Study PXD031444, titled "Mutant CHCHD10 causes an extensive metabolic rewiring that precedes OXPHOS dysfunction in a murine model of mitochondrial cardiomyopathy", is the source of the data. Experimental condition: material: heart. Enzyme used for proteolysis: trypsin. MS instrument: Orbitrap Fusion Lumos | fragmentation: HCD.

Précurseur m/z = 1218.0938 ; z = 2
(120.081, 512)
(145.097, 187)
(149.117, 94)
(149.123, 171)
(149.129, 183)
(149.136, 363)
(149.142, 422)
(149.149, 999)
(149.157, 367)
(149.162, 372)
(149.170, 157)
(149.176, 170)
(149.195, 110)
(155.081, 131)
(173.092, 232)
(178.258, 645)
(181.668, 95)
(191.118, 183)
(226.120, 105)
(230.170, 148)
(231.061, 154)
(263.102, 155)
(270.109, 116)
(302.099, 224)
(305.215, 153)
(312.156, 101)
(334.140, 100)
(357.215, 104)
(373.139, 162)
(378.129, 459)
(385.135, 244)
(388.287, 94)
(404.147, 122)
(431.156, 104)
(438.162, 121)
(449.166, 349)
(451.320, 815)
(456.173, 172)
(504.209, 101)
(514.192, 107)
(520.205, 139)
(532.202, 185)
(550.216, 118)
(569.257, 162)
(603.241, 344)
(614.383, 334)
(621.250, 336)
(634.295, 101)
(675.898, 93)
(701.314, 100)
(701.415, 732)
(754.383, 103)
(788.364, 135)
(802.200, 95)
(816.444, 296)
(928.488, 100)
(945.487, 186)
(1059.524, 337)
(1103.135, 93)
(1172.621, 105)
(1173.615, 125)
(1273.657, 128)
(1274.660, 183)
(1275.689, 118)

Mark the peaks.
[(120.08, "F immonium"), (145.10, "a2"), (155.08, "b2-18"), (173.09, "b2"), (302.10, "DDA internal"), (305.22, "intact tag"), (334.14, "AFD internal"), (378.13, "FDD internal"), (449.17, "AFDD internal"), (451.32, "y1"), (532.20, "b5-18"), (550.22, "b5"), (603.24, "b6-18"), (614.38, "y2"), (621.25, "b6"), (701.42, "y3"), (816.44, "y4"), (945.49, "y5"), (1059.52, "y6"), (1172.62, "y7"), (1173.62, "y7 isotope"), (1273.66, "y8"), (1274.66, "y8 isotope")]

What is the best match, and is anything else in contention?
TAFDDAIAELDTLNEDSYK[TMTpro] (confident)

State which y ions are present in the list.
y1, y2, y3, y4, y5, y6, y7 and y8.

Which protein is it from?
14-3-3 protein gamma (Ywhag, P61982), residues 199 to 217.

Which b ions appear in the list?
b2, b5 and b6.

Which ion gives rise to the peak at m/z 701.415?
m/z: 701.415 | Ion: y3 | Description: the last 3 residues (SYK), charge 1+